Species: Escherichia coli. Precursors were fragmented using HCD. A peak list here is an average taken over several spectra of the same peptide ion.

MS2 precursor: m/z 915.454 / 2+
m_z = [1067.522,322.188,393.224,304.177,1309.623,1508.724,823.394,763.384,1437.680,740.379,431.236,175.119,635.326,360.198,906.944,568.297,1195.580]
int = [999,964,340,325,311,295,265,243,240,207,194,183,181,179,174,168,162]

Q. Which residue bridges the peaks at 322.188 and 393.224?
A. A difference of 71.036 is observed; it matches alanine (A), residue mass 71.037.

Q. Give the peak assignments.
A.
  175.119 y1 +R
  360.198 y3 +GQ
  431.236 y4 +A
  568.297 y5 +H
  740.379 y7 +TA
  1067.522 y10 +PTE
  1195.580 y11 +Q
  1309.623 y12 +N
  1437.680 y13 +Q
  1508.724 y14 +A
  823.394 y15 2+ +H
  322.188 b3 +ALH
  393.224 b4 +A
  635.326 b6 +QN
  763.384 b7 +Q
  304.177 b3-H2O
  906.944 precursor-NH3 2+

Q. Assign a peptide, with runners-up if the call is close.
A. {"ALHAQNQPTETAHAGQR": "high, 99%"}

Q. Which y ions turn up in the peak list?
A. y1, y3, y4, y5, y7, y10, y11, y12, y13, y14 and y15.

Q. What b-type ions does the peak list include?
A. b3, b4, b6 and b7.

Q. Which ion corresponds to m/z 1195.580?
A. Identity of m/z 1195.580: y11 - the last 11 residues (QPTETAHAGQR), charge 1+.